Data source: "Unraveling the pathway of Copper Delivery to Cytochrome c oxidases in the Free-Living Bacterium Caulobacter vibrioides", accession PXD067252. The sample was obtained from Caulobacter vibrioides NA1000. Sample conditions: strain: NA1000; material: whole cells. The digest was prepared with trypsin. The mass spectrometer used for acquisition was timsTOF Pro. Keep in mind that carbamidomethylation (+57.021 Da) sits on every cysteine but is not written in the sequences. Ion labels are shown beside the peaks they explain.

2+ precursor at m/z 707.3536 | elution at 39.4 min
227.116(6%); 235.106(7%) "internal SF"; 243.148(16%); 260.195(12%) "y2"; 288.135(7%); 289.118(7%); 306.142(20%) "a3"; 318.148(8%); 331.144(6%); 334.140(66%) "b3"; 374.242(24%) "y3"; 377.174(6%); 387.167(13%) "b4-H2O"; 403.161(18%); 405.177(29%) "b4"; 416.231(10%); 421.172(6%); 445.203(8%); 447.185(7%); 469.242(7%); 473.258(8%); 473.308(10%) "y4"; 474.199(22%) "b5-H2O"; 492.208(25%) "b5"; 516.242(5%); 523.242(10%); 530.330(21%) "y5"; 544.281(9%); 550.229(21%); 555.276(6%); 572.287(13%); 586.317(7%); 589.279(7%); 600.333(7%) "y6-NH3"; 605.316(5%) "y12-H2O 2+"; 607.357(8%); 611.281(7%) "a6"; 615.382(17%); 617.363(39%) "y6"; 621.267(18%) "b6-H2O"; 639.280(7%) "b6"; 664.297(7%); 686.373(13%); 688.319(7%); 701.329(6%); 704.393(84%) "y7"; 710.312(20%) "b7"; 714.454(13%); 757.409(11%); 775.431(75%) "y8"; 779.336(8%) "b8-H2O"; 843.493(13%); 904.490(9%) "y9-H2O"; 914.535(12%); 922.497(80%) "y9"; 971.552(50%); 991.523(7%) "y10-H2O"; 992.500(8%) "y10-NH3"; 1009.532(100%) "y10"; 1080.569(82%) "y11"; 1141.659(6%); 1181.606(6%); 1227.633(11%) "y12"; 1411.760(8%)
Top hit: DAFASFASSGVNKL [confident, 99%]
PTMs: none
Calculated monoisotopic mass: 1412.6936 Da
Intensity explained: 69%
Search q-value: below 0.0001
Neutral mass: 1412.693 Da
Stretches of unproven order: D1-A2, K13-L14
Probable co-eluting peptide: MAAGLGAEVVVLER, 2+, precursor 707.89. Ions: 331.14 -> b4; 572.29 -> b7; 615.38 -> y5; 701.33 -> b8; 714.45 -> y6; 843.49 -> y7; 914.54 -> y8; 971.55 -> y9; 1141.66 -> y11